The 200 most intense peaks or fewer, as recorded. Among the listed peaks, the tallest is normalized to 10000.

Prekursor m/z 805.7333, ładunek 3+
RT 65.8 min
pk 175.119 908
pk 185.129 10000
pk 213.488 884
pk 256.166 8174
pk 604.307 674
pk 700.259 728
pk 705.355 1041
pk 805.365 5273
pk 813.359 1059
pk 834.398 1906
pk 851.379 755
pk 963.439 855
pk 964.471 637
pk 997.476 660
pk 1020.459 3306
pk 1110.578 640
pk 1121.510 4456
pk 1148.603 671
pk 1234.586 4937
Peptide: ALAIC(+57.02)TVSDHIITGEETTAQER [0.45] or ALAIC(+57.02)TVSDHILTGEETTAQER [0.45]
The sequence fits with Ile and with Leu.
Assignments, taking the likeliest candidate: y(1)+ (175.119) | b(2)+ (185.129) | b(3)+ (256.166) | y(5)+ (604.307) | y(6)+ (705.355) | y(7)+ (834.398) | y(8)+ (963.439) | y(9)+ (1020.459) | y(10)+ (1121.510) | y(11)+ (1234.586)

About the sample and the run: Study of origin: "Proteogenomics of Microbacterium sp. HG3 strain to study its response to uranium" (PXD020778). Species of origin: Microbacterium sp. Recorded for this sample: strain: HG3. The proteins had been digested by trypsin. Instrument | Q Exactive HF.